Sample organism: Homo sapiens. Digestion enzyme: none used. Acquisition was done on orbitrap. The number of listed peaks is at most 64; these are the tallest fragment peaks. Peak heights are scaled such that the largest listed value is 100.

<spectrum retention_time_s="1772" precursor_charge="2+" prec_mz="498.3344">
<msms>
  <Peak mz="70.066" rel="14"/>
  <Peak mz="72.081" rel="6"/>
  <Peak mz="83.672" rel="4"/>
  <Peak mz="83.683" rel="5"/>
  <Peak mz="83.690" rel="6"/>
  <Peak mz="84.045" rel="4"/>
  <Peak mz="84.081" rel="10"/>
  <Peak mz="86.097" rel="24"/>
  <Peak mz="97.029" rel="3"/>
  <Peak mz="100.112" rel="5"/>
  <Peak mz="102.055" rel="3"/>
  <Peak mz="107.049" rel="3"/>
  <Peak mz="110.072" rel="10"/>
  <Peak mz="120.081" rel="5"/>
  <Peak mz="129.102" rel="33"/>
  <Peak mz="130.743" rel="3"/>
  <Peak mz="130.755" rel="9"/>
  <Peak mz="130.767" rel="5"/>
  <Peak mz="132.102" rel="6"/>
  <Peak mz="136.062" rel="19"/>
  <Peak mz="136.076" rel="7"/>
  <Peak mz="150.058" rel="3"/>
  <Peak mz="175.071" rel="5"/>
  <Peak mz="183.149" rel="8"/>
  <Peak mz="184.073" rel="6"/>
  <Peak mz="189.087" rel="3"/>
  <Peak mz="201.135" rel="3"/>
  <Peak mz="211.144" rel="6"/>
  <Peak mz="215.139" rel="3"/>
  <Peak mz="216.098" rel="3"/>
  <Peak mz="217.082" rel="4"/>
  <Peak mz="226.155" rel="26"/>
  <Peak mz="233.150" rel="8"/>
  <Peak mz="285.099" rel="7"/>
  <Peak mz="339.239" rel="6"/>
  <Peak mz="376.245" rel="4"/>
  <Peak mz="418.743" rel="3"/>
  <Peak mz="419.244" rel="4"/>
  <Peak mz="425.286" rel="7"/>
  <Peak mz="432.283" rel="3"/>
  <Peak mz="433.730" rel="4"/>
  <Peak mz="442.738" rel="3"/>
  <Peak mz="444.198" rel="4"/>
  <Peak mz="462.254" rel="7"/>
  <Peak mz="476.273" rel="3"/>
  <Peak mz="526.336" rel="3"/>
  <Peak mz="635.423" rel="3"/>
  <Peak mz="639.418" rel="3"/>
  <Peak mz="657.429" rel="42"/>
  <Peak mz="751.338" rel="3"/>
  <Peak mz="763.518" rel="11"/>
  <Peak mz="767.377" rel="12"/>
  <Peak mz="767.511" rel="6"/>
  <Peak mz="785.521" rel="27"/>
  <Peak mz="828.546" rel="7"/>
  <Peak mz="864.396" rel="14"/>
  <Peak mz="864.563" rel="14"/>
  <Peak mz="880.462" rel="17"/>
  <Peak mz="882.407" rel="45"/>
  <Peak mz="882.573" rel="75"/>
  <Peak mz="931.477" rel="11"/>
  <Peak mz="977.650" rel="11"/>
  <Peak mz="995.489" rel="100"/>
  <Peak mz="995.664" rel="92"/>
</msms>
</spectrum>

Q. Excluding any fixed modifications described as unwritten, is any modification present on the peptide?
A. The answer is no.

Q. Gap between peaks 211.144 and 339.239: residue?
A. For a gap of 128.095, the match is lysine (K), with residue mass 128.095.

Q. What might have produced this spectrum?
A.
#1 LPKPKAKTL (99%)

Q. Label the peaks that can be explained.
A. 70.07 imm(P), 84.08 imm(K-NH3), 86.10 imm(L/I), 132.10 y1, 183.15 a2, 211.14 b2, 215.14 y2-H2O, 233.15 y2, 339.24 b3, 425.29 int KPKA, 432.28 y4, 526.34 int PKAKT, 635.42 b6, 639.42 y6-H2O, 657.43 y6, 763.52 b7, 767.51 y7-H2O, 785.52 y7, 864.56 b8, 882.57 y8, 995.66 precursor